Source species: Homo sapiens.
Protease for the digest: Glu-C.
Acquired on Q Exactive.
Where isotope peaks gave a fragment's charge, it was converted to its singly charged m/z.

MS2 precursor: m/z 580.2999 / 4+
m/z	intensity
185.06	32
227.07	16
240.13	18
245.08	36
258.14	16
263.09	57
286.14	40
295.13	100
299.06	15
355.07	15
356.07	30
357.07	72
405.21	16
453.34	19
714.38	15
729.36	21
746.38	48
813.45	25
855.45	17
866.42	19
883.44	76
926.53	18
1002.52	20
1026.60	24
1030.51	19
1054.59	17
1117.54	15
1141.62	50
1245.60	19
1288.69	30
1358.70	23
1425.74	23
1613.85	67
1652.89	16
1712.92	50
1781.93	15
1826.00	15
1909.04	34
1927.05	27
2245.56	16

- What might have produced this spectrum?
  * KQDFVQHFSQIVRVLTEDE [99%]

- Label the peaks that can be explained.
  240.13 b2-NH3+; 245.08 y2-H2O+; 263.09 y2+; 729.36 b6-NH3+; 746.38 b6+; 855.45 a7+; 866.42 b7-NH3+; 883.44 b7+; 1002.52 a8+; 1030.51 b8+; 1117.54 b9+; 1245.60 b10+; 1613.85 b13+; 1712.92 b14+; 1826.00 b15+; 1909.04 b16-H2O+; 1927.05 b16+

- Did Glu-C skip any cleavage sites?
  1; cleavage was missed after E17.

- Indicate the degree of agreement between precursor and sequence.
  Theory gives m/z 580.2998; the error is then +0.1 ppm.

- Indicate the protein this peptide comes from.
  Farnesyl pyrophosphate synthase (FDPS, P14324), residues 80 to 98.